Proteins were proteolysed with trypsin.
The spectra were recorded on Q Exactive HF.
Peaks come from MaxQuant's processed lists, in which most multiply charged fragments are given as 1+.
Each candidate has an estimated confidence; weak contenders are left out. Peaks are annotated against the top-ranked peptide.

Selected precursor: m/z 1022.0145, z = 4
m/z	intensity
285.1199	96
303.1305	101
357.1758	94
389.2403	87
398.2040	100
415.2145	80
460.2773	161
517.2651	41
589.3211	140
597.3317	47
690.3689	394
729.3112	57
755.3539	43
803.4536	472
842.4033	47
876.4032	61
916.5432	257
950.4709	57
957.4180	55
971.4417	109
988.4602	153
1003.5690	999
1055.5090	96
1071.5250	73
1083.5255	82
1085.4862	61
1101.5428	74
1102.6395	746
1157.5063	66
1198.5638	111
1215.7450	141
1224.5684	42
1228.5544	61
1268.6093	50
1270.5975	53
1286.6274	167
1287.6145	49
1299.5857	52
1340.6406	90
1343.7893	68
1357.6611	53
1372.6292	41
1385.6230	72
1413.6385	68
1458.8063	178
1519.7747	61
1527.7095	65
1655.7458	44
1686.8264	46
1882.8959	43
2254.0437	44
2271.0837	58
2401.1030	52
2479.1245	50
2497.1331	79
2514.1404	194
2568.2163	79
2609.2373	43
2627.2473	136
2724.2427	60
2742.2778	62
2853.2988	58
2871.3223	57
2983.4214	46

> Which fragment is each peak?
y3 +LEK: 389.2403
y4 +A: 460.2773
y5 +E: 589.3211
y6 +T: 690.3689
y7 +L: 803.4536
y8 +I: 916.5432
y9 +S: 1003.5690
y10 +V: 1102.6395
y12 +QL: 1343.7893
y13 +D: 1458.8063
b3 +SQS: 303.1305
b5 +LT: 517.2651
b9: 988.4602
b10 +L: 1101.5428
b12 +NA: 1286.6274
b13 +A: 1357.6611
b21: 2271.0837
b24 +ENI: 2627.2473
b25 +D: 2742.2778
b27 +QL: 2983.4214
b3-H2O: 285.1199
b4-H2O: 398.2040
b7-NH3: 729.3112
b9-NH3: 971.4417
b10-H2O: 1083.5255
b11-NH3: 1198.5638
b12-H2O: 1268.6093
b13-NH3: 1340.6406
b16-NH3: 1655.7458
b21-NH3: 2254.0437
b23-NH3: 2497.1331
b24-H2O: 2609.2373
b26-NH3: 2853.2988
int ENI: 357.1758

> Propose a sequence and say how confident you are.
SQSLTNDELLNAAGEELKNQDENIDQLVSILTEALEK (prob. 0.98)

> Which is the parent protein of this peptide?
Uncharacterized protein (SMACR_05559, A0A8S8ZTV1), residues 63 to 99.

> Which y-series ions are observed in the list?
y3, y4, y5, y6, y7, y8, y9, y10, y12 and y13.